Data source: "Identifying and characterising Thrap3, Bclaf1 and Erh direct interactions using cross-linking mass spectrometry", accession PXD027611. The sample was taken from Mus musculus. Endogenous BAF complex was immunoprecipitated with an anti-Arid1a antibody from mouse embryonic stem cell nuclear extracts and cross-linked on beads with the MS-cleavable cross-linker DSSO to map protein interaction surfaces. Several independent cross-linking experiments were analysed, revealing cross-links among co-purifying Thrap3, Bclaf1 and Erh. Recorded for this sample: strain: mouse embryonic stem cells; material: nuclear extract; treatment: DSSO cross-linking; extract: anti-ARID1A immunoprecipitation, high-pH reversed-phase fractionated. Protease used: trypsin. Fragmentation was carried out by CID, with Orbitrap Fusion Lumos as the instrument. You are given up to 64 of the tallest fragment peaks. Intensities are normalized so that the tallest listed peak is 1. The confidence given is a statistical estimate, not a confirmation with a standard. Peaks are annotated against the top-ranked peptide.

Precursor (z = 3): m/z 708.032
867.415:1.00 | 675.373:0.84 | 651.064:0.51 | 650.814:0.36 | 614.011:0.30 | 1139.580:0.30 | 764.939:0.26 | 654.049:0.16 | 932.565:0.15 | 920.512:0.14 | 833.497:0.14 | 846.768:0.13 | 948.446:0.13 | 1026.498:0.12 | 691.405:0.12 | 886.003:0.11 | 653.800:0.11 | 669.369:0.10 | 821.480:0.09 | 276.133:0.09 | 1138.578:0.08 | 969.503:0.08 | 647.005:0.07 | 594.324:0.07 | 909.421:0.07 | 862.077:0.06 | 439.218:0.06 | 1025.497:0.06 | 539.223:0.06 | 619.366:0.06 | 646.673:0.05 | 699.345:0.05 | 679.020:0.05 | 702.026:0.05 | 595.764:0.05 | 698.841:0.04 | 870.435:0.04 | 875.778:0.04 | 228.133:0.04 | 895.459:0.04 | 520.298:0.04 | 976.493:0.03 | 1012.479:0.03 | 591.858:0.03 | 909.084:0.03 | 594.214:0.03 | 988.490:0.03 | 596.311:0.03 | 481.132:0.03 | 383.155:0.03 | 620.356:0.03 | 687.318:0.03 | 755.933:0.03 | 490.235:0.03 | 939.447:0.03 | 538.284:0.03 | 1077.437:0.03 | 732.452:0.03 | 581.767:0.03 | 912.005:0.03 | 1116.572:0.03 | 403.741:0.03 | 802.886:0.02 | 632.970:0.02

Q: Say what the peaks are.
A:
383.155  b4-H3PO4+
481.132  b4+
490.235  b9-H3PO4++
520.298  y4+
539.223  b9++
591.858  y10++
594.214  b5+
595.764  b10++
596.311  b11-H3PO4++
619.366  y5+
646.673  y16+++
647.005  y16+++ iso1
675.373  precursor-H3PO4+++
679.020  y17+++
691.405  y12++
702.026  precursor-H2O+++
732.452  y6+
755.933  y13-H2O++
764.939  y13++
821.480  y14++
833.497  y7+
870.435  b15++
886.003  y15++
920.512  y16-H3PO4++
932.565  y8+
969.503  y16++
988.490  b17++
1077.437  b9+

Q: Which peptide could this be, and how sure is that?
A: SPS[+79.9663]ELFAQHIVTIVHHVK (confidence 90%) / S[+79.9663]PSELFAQHIVTIVHHVK (confidence 10%)